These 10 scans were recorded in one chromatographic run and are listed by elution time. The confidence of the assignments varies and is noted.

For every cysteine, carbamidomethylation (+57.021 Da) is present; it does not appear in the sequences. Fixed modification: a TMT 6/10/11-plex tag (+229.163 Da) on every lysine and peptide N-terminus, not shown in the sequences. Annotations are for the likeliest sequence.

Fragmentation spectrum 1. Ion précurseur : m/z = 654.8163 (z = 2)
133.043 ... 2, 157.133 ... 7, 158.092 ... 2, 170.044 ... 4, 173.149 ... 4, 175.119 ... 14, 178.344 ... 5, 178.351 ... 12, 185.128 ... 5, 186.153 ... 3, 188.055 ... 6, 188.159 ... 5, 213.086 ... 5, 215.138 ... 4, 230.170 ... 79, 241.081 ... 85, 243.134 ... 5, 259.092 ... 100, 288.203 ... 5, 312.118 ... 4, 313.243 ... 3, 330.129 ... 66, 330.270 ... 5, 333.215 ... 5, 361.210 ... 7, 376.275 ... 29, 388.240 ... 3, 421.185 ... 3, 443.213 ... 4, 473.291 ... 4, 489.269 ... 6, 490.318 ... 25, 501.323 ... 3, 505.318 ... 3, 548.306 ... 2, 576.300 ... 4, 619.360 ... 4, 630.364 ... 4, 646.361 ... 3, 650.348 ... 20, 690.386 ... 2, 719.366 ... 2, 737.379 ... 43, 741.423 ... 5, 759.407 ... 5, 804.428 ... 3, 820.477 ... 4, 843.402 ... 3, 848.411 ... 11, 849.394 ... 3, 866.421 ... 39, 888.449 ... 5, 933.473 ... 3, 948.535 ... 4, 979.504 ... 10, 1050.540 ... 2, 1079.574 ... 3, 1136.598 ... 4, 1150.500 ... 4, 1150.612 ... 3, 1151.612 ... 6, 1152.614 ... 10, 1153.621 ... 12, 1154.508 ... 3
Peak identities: y1-NH3+ (158.09); y1+ (175.12); tag ion (230.17); b2+ (388.24); y3+ (421.19); b3+ (501.32); b4+ (630.36); b5+ (759.41); b6+ (888.45)
Candidate: SALEEEMDR
P(correct): 70%
Alternative assignments: none of these [30%]
Neutral mass: 1307.618 Da

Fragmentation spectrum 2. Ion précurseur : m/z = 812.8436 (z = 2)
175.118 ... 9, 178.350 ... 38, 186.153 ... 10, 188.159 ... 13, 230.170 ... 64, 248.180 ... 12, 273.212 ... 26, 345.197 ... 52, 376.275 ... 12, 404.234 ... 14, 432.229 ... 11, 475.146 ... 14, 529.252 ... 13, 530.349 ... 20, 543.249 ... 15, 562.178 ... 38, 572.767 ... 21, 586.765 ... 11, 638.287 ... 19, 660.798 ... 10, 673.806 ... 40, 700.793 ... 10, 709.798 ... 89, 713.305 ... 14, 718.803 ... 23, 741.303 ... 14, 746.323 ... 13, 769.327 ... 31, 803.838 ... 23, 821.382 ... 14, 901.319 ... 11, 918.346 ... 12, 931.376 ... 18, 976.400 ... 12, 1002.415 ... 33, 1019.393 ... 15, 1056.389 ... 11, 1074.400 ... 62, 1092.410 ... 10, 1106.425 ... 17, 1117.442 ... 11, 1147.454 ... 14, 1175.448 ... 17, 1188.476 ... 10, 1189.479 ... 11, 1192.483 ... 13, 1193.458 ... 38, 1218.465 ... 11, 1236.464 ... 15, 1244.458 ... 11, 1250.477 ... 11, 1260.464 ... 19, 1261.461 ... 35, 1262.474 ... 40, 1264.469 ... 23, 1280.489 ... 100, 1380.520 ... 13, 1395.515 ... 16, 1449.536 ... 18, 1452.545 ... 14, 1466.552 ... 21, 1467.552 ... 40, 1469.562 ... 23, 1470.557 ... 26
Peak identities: tag ion (230.17); b1+ (345.20); a2+ (404.23); b2+ (432.23); y4+ (475.15); y5+ (562.18); p-H2O++ (803.84); b6+ (821.38); y8-NH3+ (901.32); y8+ (918.35); y9+ (1019.39); y10+ (1106.43); y11-H2O+ (1175.45); y11+ (1193.46); y12-H2O+ (1262.47); y12+ (1280.49)
Candidate: DSSSTNLESMDTS + a sodium ion in place of a proton (+21.982 Da) (site open)
P(correct): 90%
Neutral mass: 1623.673 Da

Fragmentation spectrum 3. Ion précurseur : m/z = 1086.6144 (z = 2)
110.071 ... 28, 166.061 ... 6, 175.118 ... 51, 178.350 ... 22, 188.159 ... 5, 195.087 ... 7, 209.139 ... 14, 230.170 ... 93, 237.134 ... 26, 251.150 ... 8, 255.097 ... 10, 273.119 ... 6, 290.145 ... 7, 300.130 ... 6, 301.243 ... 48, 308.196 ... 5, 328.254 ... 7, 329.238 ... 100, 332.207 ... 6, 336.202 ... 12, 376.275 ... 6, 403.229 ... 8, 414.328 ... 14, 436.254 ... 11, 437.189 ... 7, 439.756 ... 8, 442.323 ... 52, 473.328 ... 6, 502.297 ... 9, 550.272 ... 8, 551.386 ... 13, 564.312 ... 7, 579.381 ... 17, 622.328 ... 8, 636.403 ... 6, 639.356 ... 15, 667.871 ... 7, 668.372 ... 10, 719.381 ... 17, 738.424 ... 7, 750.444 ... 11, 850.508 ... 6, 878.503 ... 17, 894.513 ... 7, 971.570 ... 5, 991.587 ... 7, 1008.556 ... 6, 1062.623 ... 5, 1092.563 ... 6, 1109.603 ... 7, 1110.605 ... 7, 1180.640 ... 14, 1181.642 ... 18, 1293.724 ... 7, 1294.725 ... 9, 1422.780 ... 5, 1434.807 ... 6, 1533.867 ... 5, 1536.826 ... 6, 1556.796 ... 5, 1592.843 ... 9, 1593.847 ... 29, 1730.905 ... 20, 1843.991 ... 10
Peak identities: immonium H (110.07); y1+ (175.12); internal HG (195.09); internal VH-CO (209.14); tag ion (230.17); internal VH (237.13); internal IH (251.15); y2-NH3+ (273.12); y2+ (290.15); internal GNQ (300.13); a1+ (301.24); b1+ (329.24); internal VVH (336.20); y3+ (403.23); a2+ (414.33); internal HGNQ (437.19); b2+ (442.32); y4+ (502.30); a3+ (551.39); b3+ (579.38); y5-NH3+ (622.33); b4+ (636.40); y5+ (639.36); b11++ (667.87); b11++ isotope (668.37); y6+ (738.42); b5+ (750.44); a6+ (850.51); b6+ (878.50); y8+ (894.51); b7+ (991.59); y9+ (1008.56); b8+ (1062.62); y10+ (1109.60); y10+ isotope (1110.61); y11+ (1180.64); y11+ isotope (1181.64); y12+ (1293.72); y12+ isotope (1294.73); y15+ (1592.84); y15+ isotope (1593.85)
Candidate: VIHGNQIATNGVVHVIDR at M+1
P(correct): 99%
Neutral mass: 2171.214 Da (M+1 peak)

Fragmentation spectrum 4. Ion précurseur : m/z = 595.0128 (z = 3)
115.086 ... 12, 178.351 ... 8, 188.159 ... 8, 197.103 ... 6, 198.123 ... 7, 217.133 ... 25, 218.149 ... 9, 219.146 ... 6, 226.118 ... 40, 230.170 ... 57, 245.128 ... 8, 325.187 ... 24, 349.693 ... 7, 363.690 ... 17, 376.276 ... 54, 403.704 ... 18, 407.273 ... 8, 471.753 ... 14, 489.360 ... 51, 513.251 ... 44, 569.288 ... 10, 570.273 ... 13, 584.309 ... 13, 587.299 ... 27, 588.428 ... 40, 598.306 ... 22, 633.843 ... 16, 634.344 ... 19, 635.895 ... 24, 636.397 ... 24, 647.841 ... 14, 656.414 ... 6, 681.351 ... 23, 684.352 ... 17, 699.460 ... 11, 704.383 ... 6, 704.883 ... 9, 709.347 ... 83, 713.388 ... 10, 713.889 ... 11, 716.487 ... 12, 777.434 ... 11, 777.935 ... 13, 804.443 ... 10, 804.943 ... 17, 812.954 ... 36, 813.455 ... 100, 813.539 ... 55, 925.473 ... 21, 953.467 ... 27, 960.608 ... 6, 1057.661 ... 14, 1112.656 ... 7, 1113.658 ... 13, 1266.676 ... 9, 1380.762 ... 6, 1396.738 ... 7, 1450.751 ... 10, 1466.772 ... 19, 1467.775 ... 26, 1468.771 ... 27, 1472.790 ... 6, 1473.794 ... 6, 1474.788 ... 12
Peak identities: internal PQ-CO (198.12); internal PF-CO (217.13); internal PQ (226.12); tag ion (230.17); internal PF (245.13); internal PQV (325.19); b5++ (363.69); y1+ (376.28); b6-NH3++ (403.70); y5++ (407.27); y2+ (489.36); b3+ (513.25); b4+ (570.27); y3+ (588.43); b9++ (598.31); y9++ (635.90); y9++ isotope (636.40); b10++ (647.84); y4-NH3+ (699.46); b11++ (704.38); b11++ isotope (704.88); b5-NH3+ (709.35); y4+ (716.49); y5+ (813.54); b7-NH3+ (953.47); y6+ (960.61); y7+ (1057.66)
Candidate: AD(-18.01)DGRPFPQVIK
P(correct): 45%
Alternative assignments: ADD(-18.01)GRPFPQVIK [45%]
Neutral mass: 1782.017 Da

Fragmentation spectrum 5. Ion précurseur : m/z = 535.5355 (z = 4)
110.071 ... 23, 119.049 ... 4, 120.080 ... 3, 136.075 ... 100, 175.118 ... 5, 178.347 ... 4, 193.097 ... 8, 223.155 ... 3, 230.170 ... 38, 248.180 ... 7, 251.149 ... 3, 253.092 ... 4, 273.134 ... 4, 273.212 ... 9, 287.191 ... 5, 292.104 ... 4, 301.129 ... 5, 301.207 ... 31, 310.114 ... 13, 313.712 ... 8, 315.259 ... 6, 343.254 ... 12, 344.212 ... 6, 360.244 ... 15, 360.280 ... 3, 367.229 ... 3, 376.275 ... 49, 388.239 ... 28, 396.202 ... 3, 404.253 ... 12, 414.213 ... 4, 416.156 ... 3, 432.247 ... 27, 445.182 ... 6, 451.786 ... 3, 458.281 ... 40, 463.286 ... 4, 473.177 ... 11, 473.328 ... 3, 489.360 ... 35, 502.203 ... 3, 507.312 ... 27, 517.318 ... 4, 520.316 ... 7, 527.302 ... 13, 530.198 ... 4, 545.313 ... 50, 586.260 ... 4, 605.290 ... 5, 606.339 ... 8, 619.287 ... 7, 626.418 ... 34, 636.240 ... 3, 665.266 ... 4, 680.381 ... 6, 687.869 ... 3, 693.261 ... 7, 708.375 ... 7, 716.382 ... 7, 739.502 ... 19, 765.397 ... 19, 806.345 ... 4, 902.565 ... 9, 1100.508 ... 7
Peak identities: immonium H (110.07); immonium Y (136.08); internal IH-CO (223.16); tag ion (230.17); internal IH (251.15); internal DH (253.09); internal HY-CO (273.13); internal HY (301.13); internal GDH (310.11); y3++ (313.71); a1+ (315.26); b1+ (343.25); y1+ (376.28); internal HYI (414.21); internal DHY (416.16); y5++ (451.79); b2+ (458.28); internal YGDH (473.18); y2+ (489.36); a3+ (517.32); y6++ (520.32); b3-H2O+ (527.30); b3+ (545.31); y8++ (606.34); b9++ (619.29); y3+ (626.42); a4+ (680.38); y9++ (687.87); b4+ (708.38); y10++ (716.38); y4+ (739.50); b5+ (765.40); y5+ (902.57); b8+ (1100.51)
Candidate: IN(+0.98)SYGYGDHYIHIK
P(correct): 99%
Error: -3.4 ppm
Neutral mass: 2138.113 Da

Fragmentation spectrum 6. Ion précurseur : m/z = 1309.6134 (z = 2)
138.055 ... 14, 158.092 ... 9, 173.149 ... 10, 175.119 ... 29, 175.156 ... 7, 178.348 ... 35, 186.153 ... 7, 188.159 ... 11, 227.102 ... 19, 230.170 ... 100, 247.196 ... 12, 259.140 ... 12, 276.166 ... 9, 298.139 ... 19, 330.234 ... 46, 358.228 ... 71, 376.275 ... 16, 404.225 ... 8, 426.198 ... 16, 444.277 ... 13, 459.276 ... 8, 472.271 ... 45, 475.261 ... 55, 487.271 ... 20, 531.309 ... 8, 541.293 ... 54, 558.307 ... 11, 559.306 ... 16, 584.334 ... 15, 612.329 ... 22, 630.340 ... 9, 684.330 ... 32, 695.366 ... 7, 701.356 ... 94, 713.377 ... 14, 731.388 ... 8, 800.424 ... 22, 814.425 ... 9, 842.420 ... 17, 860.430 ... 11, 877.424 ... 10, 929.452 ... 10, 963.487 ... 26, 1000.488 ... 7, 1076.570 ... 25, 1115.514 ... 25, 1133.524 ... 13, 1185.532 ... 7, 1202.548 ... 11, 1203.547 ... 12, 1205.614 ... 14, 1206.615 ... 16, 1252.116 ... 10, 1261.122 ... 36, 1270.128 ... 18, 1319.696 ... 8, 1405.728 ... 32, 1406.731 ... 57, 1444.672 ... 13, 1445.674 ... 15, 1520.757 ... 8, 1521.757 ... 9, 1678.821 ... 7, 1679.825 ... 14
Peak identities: tag ion (230.17); a2+ (330.23); b2+ (358.23); y1+ (376.28); a3+ (459.28); b3+ (487.27); b4+ (558.31); b4+ isotope (559.31); b7+ (877.42); y8-H2O+ (1205.61); y8-NH3+ (1206.62)
Candidate: GAEAFGDSEEDGEDVFEVEK at M+1
P(correct): 45%
Alternative assignments: ESHSGGPCALWASGPDGYRQTR [5%]; none of these [50%]
Neutral mass: 2617.212 Da (M+1 peak)

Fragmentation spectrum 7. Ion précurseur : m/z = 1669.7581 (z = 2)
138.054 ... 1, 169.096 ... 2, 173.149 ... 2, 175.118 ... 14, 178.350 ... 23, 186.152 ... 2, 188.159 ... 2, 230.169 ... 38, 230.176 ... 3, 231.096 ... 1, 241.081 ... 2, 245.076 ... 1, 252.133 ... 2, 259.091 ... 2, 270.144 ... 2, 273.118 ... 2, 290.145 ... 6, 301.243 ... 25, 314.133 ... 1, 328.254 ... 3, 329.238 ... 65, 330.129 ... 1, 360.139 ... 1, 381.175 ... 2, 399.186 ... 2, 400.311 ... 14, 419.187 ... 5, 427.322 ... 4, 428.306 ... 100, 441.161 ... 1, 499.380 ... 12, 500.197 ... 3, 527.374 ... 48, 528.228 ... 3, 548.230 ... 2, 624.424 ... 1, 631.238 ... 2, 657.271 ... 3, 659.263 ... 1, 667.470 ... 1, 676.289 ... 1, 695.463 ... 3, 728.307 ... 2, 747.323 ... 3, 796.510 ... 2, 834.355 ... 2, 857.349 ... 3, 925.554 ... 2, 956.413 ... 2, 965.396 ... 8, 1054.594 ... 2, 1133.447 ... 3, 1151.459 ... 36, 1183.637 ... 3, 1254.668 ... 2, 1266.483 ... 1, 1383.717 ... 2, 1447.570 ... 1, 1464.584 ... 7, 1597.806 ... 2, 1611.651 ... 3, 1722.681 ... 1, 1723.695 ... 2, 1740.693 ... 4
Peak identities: internal PA (169.10); y1+ (175.12); tag ion (230.17); internal TE (231.10); internal EE-H2O (241.08); internal DE (245.08); internal PAT-H2O (252.13); internal EE (259.09); internal PAT (270.14); y2-NH3+ (273.12); y2+ (290.15); a1+ (301.24); internal PTD (314.13); b1+ (329.24); internal EEA (330.13); internal TEE (360.14); internal PATE (399.19); a2+ (400.31); y3+ (419.19); b2+ (428.31); a3+ (499.38); internal PTDGE (500.20); b3+ (527.37); internal PATEE (528.23); y4+ (548.23); b4+ (624.42); internal PTDGEM (631.24); internal PATEEE (657.27); y5-NH3+ (659.26); a5+ (667.47); y5+ (676.29); b5+ (695.46); y6+ (747.32); b6+ (796.51); y7+ (834.36); b7+ (925.55); y8+ (965.40); b8+ (1054.59); y10-H2O+ (1133.45); y10+ (1151.46); b9+ (1183.64); b10+ (1254.67); y11+ (1266.48); b11+ (1383.72); y13-NH3+ (1447.57); y13+ (1464.58); b13+ (1597.81); y14+ (1611.65); y15-H2O+ (1722.68); y15-H2O+ isotope (1723.70); y15+ (1740.69)
Candidate: VVVPATEEEAEVDEFPTDGEMSAQEEDR at M+1
P(correct): 99%
Neutral mass: 3337.502 Da (M+1 peak)

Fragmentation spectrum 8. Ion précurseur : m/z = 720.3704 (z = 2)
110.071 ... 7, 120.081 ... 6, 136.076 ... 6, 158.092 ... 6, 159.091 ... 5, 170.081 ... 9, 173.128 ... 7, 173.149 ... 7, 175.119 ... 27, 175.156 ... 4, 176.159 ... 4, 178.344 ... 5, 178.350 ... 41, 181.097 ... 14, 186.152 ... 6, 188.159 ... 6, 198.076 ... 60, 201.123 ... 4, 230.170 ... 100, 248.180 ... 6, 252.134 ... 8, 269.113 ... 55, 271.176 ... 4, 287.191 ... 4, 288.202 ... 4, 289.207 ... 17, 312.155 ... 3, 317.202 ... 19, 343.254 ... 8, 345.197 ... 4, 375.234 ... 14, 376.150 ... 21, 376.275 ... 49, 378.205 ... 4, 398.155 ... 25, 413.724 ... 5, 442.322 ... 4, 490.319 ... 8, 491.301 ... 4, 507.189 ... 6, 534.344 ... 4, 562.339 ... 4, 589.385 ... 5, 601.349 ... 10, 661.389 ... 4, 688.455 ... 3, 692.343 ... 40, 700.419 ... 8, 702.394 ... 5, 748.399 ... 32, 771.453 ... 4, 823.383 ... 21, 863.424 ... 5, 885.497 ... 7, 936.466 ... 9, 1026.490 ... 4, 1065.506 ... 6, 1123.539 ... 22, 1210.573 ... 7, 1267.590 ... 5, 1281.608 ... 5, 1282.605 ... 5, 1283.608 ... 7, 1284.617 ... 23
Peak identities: immonium Y (136.08); y1-NH3+ (158.09); y1+ (175.12); tag ion (230.17); y2-NH3+ (271.18); y2+ (288.20); a1+ (289.21); b1+ (317.20); y3+ (375.23); internal PYD (376.15); internal PYDM (507.19); b4+ (692.34); y6+ (748.40); b5+ (823.38); y7+ (863.42); b6+ (936.47); y8+ (1026.49); b7+ (1065.51); y9+ (1123.54)
Candidate: SPYDMLESIR
P(correct): 99%
Error: -4.6 ppm
Neutral mass: 1438.726 Da
Cleavage: one end was not made by the enzyme

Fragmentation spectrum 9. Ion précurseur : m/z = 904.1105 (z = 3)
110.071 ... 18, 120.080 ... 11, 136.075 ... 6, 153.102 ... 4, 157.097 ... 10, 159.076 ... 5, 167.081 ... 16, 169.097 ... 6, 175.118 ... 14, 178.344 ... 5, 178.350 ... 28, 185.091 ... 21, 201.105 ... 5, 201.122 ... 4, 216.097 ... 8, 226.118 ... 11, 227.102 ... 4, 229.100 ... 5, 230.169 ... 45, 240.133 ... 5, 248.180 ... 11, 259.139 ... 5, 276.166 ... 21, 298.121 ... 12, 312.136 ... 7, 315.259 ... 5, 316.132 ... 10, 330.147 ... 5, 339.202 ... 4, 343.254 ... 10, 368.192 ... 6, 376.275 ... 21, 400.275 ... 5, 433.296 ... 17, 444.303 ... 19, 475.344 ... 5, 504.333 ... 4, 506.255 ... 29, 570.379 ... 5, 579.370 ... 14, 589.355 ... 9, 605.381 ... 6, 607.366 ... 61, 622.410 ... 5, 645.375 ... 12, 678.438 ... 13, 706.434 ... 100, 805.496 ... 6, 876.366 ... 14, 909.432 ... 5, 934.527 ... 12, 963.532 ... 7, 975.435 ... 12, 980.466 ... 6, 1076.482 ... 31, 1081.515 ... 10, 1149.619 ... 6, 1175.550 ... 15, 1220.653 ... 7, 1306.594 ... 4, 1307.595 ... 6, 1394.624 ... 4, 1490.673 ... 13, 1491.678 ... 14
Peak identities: immonium Y (136.08); internal PS-CO (157.10); internal TG (159.08); internal PS-H2O (167.08); internal AP (169.10); y1+ (175.12); internal PS (185.09); internal PM-CO (201.11); internal VT (201.12); internal TGG (216.10); internal GAP (226.12); internal PM (229.10); tag ion (230.17); y2-NH3+ (259.14); y2+ (276.17); internal PSM-H2O (298.12); internal PMT-H2O (312.14); a1+ (315.26); internal PSM (316.13); internal PMT (330.15); b1+ (343.25); b2+ (444.30); y4+ (506.26); a3+ (579.37); b3-H2O+ (589.36); b3+ (607.37); a4+ (678.44); b4+ (706.43); y8+ (876.37); b6+ (934.53); y9+ (975.44); y10+ (1076.48); b9+ (1149.62); y11+ (1175.55); b10+ (1220.65); y12+ (1306.59); y12+ isotope (1307.60); y14+ (1490.67); y14+ isotope (1491.68)
Candidate: ITYVPMTGGAPSMVTVD(-18.01)GTDTETR
P(correct): 40%
Alternative assignments: ITYVPMTGGAPSMVTVDGTD(-18.01)TETR [35%]; ITYVPMTGGAPSMVTVDGT(-18.01)DTETR [10%]
Neutral mass: 2709.310 Da

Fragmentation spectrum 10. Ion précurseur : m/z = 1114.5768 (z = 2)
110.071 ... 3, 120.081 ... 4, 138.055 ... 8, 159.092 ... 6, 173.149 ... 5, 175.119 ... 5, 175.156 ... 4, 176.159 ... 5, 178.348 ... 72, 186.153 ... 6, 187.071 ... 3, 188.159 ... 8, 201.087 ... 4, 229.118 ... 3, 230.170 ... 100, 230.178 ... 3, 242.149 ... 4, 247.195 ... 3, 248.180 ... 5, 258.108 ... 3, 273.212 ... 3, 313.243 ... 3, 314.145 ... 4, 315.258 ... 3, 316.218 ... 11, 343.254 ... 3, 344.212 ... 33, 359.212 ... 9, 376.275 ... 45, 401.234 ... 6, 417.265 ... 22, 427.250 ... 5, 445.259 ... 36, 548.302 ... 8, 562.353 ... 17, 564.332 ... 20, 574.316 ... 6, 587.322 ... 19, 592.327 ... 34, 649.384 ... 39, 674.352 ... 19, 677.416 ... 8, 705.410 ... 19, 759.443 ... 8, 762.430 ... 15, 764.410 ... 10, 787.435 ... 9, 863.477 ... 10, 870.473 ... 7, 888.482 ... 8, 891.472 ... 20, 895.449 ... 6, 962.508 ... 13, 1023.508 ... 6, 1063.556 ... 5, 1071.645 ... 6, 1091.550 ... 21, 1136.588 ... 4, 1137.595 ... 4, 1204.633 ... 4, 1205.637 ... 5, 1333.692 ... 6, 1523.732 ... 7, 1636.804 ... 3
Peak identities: immonium F (120.08); immonium W (159.09); internal GE (187.07); internal EA (201.09); tag ion (230.17); internal IQ (242.15); internal GEA (258.11); a1+ (316.22); b1+ (344.21); y1+ (376.28); a2+ (417.27); b2-H2O+ (427.25); b2+ (445.26); y2+ (562.35); a3+ (564.33); b3-H2O+ (574.32); b3+ (592.33); y3+ (649.38); a4+ (677.42); b4+ (705.41); b5+ (762.43); y4+ (764.41); a6+ (863.48); b6+ (891.47); y5+ (895.45); b7+ (962.51); y6+ (1023.51); a8+ (1063.56); b8+ (1091.55); y7+ (1136.59); y7+ isotope (1137.60); b9+ (1204.63); b9+ isotope (1205.64)
Candidate: NTFLGEAEIQMDSWK at M+1
P(correct): 99%
Neutral mass: 2227.139 Da (M+1 peak)

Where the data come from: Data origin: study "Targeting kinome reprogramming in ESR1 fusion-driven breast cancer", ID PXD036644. The study's record names Homo sapiens and Mus musculus. The study profiles proteome, phosphoproteome and enriched kinome of estrogen receptor-positive breast cancer patient-derived xenograft tumors, including ESR1 fusion-driven models, to find kinase reprogramming that could be targeted. Tumors were compared in multiplexed TMT experiments with deep fractionation and by targeted kinobead assays. Conditions of this sample: material: patient-derived xenograft tumor; clinical group: ER-positive breast cancer; fraction: 04. Proteins were cut into peptides with trypsin. Setup: LTQ Orbitrap, HCD.